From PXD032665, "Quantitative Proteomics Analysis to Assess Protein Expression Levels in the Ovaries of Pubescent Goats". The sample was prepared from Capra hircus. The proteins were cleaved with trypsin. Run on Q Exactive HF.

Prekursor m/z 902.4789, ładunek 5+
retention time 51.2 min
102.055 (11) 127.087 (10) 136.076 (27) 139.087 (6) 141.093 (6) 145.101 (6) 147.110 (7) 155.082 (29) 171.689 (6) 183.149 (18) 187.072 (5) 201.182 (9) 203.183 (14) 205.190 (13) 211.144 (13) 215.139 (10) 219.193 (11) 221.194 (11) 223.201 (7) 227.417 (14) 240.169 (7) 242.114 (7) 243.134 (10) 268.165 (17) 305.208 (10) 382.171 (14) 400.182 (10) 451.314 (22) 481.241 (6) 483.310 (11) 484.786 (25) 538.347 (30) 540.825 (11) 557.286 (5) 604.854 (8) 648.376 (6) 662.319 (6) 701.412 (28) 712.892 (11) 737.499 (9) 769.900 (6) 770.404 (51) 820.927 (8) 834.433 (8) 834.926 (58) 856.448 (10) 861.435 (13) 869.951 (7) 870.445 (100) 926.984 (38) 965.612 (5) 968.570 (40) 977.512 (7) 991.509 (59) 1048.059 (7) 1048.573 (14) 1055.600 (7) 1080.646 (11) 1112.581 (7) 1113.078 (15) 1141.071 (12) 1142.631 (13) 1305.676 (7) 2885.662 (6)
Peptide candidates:
- [iTRAQ8plex]-K[iTRAQ8plex]LDDQSEDEALELEGPLITPGSGTVYSSPGLYSK[iTRAQ8plex] [99%]
PTMs: an iTRAQ 8-plex tag on the N-terminus, an iTRAQ 8-plex tag on K1 and an iTRAQ 8-plex tag on K34; Chemical formula: C178[13C]21H319N46[15N]3O68; Mass error: -1.0 ppm; Share of listed intensity explained: 78%; Bonds covered: 21 of 33; Order not shown by the fragments: L2-D3, P16-V25, P29-L31
Assigned peaks: y1 +K[iTRAQ8plex] 451.31, y2 +S 538.35, y3 +Y 701.41, y6 +PGL 968.57, y6++ 484.79, y7 +S 1055.60, y8 +S 1142.63, y9 +Y 1305.68, b1 +[iTRAQ8plex]-K[iTRAQ8plex] 737.50, b3 +LD 965.61, b3++ 483.31, b4 +D 1080.65, b4++ 540.83, b5++ +Q 604.85, b6++ +S 648.38, b7++ +E 712.89, b8++ +D 770.40, b9++ +E 834.93, b10++ +A 870.45, b11++ +L 926.98, b12++ +E 991.51, b13++ +L 1048.06, b14++ +E 1112.58, b15++ +G 1141.07, b10-H2O++ 861.44, internal GP-CO 127.09, internal GP 155.08, internal PL-CO 183.15, internal EG 187.07, internal PL 211.14, internal IT 215.14, internal PGS 242.11, internal LE 243.13, internal GPL 268.17, internal PGSGT 400.18, Imm-E 102.06, Imm-Y 136.08, b14++ isotope 1113.08